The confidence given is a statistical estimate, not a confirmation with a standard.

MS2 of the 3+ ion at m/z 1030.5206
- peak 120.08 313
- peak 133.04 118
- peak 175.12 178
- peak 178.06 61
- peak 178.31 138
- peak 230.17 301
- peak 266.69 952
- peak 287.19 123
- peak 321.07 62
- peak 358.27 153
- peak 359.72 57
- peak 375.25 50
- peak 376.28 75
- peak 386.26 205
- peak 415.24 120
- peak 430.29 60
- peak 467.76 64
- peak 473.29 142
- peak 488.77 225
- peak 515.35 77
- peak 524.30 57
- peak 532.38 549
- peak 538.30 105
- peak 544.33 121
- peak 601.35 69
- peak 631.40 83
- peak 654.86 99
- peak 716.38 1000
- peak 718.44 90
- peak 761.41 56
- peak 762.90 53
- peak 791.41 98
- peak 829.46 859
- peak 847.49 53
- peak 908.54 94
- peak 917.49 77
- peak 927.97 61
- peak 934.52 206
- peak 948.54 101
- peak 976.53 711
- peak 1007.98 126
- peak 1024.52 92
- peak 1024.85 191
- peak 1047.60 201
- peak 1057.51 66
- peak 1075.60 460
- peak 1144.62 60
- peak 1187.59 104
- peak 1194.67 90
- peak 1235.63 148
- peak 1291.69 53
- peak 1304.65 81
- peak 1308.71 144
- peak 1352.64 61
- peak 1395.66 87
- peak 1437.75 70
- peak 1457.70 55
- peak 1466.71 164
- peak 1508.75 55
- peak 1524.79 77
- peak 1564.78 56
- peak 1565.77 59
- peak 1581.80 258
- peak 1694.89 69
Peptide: (tmt)-GVSAGDLFVC(cam)C(cam)LGSENFLSEADK(tmt)R
Confidence: high, 99%
Modifications: a TMT 6/10/11-plex tag on the N-terminus, carbamidomethylation on C10, carbamidomethylation on C11 and a TMT 6/10/11-plex tag on K23
Calculated mass: 3088.5364 Da
Matched intensity: 87%
Cleavages seen: 22 of 23
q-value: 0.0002
Precursor neutral mass: 3088.540 Da
Marked peaks: 120.08 = imm. F | 133.04 = imm. C(cam) | 175.12 = y1 | 230.17 = whole tag | 266.69 = y2++ | 287.19 = b1 | 321.07 = internal-C(cam)C(cam) | 358.27 = a2 | 359.72 = y4++ | 386.26 = b2 | 467.76 = y6++ | 473.29 = b3 | 515.35 = y2-NH3 | 524.30 = y7++ | 532.38 = y2 | 544.33 = b4 | 601.35 = b5 | 654.86 = y9++ | 716.38 = b6 | 718.44 = y4 | 762.90 = y11++ | 791.41 = y12++ | 829.46 = b7 | 847.49 = y5 | 917.49 = y6-NH3 | 927.97 = y14++ | 934.52 = y6 | 948.54 = a8 | 976.53 = b8 | 1007.98 = y15++ | 1024.52 = prec-H2O+++ | 1024.85 = prec-NH3+++ | 1047.60 = y7 | 1057.51 = y16++ | 1075.60 = b9 | 1187.59 = y18++ | 1194.67 = y8 | 1235.63 = b10 | 1291.69 = y9-NH3 | 1308.71 = y9 | 1352.64 = y22++ | 1395.66 = b11 | 1437.75 = y10 | 1508.75 = b12 | 1524.79 = y11 | 1564.78 = y12-NH3 | 1565.77 = b13 | 1581.80 = y12 | 1694.89 = y13

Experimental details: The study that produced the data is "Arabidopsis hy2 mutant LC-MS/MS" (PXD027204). Material from Arabidopsis thaliana was analysed. The sample: strain: Col-4; material: seedlings; genotype: wild type; medium: half-strength Murashige and Skoog, 1% sucrose, agar; fraction: 5. The peptides result from digestion with trypsin. Fragment spectra were generated by HCD and measured on Orbitrap Fusion Lumos.